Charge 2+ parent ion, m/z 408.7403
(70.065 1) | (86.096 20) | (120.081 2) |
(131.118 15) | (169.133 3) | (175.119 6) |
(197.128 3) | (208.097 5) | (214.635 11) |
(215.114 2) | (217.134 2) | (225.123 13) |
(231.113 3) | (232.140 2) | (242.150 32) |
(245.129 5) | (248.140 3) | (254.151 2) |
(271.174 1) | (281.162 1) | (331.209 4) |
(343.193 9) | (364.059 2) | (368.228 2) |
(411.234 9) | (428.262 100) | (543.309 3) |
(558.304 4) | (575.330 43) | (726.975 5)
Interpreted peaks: y1 175.12 | y2 232.14 | y3 331.21 | y4 428.26 | y4 2+ 214.64 | y5 575.33 | b2 242.15 | y2-NH3 215.11 | y4-NH3 411.23 | y5-NH3 558.30 | b2-NH3 225.12 | internal PV-CO 169.13 | internal PV 197.13 | internal FP-CO 217.13 | internal FP 245.13 | internal PVG 254.15 | imm P 70.07 | imm L/I 86.10 | imm F 120.08
Suggested sequence: LQFPVGR
Assignment confidence: almost certain
Alternatives: none
Modifications: none | Elemental formula: C38H61N11O9 | Calculated monoisotopic mass: 815.4654 Da | Precursor mass error: +0.8 ppm | Matched intensity: 84% | Bonds covered: 5 of 6 | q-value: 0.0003 | Peptide ends: one end was not made by the enzyme | Residues whose order the peaks leave open: L1-Q2

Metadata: Biological source: Mus musculus. The sample: strain: CBB6F1; material: mandible (dentary); genotype: wild type; treatment: post-mortem at 21 °C; time: 24 h post-mortem. Digestion protease: trypsin. These spectra were measured on Q Exactive.